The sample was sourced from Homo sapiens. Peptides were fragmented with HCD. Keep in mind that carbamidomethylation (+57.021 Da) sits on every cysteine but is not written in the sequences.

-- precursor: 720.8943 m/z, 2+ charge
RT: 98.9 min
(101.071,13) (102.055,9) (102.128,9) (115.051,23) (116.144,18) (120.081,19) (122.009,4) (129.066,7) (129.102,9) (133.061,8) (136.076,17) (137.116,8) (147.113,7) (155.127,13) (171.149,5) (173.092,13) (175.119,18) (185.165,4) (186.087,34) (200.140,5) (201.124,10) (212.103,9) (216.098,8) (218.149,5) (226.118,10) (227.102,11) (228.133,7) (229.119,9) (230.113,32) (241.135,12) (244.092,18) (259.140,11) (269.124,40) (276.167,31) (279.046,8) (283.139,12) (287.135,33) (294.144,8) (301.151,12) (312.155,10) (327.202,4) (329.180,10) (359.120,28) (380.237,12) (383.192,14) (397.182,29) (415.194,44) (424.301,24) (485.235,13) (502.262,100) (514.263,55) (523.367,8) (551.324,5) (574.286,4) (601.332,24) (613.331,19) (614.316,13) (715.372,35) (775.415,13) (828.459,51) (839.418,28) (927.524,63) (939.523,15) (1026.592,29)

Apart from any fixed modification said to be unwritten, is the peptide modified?
Yes; carbamylation on the N-terminus.

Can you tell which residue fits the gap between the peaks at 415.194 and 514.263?
The residue matching the gap of 99.069 is valine (V), residue mass 99.068.

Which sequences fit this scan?
[+43.0058]-AATQVVLNVPETR
Probability correct: 0.99

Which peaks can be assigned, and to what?
175.119 → y1 +R
276.167 → y2 +T
502.262 → y4 +PE
601.332 → y5 +V
715.372 → y6 +N
828.459 → y7 +L
927.524 → y8 +V
1026.592 → y9 +V
115.051 → b1 +[+43.0058]-A
186.087 → b2 +A
287.135 → b3 +T
415.194 → b4 +Q
514.263 → b5 +V
613.331 → b6 +V
939.523 → b9 +LNV
485.235 → y4-NH3
269.124 → b3-H2O
397.182 → b4-H2O
259.140 → a3
173.092 → internal-AT
200.140 → internal-QV-CO
212.103 → internal-TQ-H2O
227.102 → internal-PE
228.133 → internal-QV
230.113 → internal-TQ
283.139 → internal-ATQ-H2O
301.151 → internal-ATQ
327.202 → internal-QVV
329.180 → internal-TQV
101.071 → imm(Q)
102.055 → imm(E)

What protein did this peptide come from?
Mitochondrial-processing peptidase subunit beta (PMPCB, O75439), residues 47 to 59.

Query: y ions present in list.
y1, y2, y4, y5, y6, y7, y8 and y9.

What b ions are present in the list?
b1, b2, b3, b4, b5, b6 and b9.

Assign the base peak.
m/z 502.262: y4, the last 4 residues (PETR), charge 1+.